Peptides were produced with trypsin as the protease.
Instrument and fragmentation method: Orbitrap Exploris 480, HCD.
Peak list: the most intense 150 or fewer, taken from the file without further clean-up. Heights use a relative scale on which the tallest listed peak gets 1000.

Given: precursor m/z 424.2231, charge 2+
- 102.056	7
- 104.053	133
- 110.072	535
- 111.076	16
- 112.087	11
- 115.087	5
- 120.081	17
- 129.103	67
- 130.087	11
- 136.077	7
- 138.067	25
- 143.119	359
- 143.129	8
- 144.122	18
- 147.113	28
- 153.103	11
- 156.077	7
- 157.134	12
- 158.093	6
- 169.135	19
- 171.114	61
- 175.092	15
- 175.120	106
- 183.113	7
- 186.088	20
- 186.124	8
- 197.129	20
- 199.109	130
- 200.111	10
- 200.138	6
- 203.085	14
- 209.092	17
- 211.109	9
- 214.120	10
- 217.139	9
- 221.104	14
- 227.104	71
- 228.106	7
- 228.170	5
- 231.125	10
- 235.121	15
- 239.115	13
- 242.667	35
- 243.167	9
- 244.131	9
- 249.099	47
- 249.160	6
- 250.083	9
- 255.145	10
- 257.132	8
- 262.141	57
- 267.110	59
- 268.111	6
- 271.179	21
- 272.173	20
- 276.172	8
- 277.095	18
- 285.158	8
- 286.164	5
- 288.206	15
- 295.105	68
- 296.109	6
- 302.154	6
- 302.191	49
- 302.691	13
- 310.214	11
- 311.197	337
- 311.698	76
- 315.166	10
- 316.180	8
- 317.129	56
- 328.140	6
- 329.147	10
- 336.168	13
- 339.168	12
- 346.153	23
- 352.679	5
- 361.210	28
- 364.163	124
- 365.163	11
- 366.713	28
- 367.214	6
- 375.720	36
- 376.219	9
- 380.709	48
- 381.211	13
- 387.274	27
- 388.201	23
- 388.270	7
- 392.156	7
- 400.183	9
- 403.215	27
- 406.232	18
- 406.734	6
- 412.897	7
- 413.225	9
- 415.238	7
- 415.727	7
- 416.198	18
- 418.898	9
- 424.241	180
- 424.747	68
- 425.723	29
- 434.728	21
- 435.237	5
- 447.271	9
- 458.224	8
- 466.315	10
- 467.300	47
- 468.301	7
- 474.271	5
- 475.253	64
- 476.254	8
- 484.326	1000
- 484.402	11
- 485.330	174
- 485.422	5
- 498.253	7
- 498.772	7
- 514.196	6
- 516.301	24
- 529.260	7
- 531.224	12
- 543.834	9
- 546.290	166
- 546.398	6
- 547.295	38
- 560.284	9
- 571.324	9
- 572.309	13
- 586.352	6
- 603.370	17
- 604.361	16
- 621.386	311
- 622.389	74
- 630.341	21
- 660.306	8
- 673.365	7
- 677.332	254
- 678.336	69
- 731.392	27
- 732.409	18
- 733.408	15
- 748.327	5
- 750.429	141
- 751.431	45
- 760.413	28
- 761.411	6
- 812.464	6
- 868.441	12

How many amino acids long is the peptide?
8 residues long.

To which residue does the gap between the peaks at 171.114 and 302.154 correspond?
The separation is 131.040, consistent with methionine (M) at residue mass 131.040.

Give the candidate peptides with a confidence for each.
GLMANVDK
Confidence: confident, 99%

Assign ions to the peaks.
immonium M = 104.053, y1-H2O = 129.103, y1-NH3 = 130.087, a2 = 143.119, a2 M+1 = 144.122, y1 = 147.113, b2-H2O = 153.103, b2 = 171.114, y2-H2O = 244.131, y2 = 262.141, internal-ANV = 285.158, b3 = 302.154, internal-MAN = 317.129, internal-NVD = 329.147, y6++ = 339.168, y3 = 361.210, internal-ANVD = 400.183, internal-MANV = 416.198, y4-NH3 = 458.224, y4 = 475.253, y4 M+1 = 476.254, y5-NH3 = 529.260, y5 = 546.290, y5 M+1 = 547.295, y6-NH3 = 660.306, y6 = 677.332, y6 M+1 = 678.336
Another precursor seems to contribute: KFKHTNIMPR [z=3] - y1 = 175.120, y2 = 272.173, b2 = 276.172, y3 = 403.215, y4 = 516.301, y5 = 630.341, y6 = 731.392